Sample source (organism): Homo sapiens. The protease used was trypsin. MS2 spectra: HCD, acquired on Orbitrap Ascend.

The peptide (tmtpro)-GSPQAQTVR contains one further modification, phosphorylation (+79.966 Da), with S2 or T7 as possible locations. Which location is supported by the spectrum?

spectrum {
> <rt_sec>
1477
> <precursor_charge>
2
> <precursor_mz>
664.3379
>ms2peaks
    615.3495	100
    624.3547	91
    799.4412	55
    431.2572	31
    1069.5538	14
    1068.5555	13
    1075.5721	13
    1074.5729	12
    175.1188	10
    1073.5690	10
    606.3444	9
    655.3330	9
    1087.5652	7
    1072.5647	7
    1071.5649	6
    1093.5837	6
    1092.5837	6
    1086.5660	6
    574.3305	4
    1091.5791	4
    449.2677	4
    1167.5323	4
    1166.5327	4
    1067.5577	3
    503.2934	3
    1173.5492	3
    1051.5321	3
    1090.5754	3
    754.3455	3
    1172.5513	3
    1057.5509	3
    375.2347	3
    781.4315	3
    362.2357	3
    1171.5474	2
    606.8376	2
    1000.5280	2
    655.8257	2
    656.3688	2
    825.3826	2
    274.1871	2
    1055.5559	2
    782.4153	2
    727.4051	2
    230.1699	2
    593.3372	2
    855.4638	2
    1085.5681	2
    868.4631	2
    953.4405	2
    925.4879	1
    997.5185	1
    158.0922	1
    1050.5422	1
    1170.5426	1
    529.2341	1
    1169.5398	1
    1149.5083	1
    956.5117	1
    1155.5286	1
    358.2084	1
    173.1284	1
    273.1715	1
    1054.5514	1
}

(tmtpro)-GS(ph)PQAQTVR, modified at S2. The ions y4 at 503.2934, y5 at 574.3305 and y7 at 799.4412 fit S2 and not T7.

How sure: 99%
Annotated peaks: [(175.12, "y1"), (274.19, "y2"), (375.23, "y3"), (503.29, "y4"), (574.33, "y5"), (799.44, "y7"), (362.24, "b1"), (529.23, "b2"), (754.35, "b4"), (825.38, "b5"), (953.44, "b6"), (158.09, "y1-NH3"), (358.21, "y3-NH3"), (781.43, "y7-H2O"), (782.42, "y7-NH3"), (868.46, "y8-H3PO4"), (431.26, "b2-H3PO4"), (656.37, "b4-H3PO4"), (727.41, "b5-H3PO4"), (855.46, "b6-H3PO4"), (956.51, "b7-H3PO4"), (615.35, "precursor-H3PO4++"), (655.33, "precursor-H2O++"), (655.83, "precursor-NH3++")]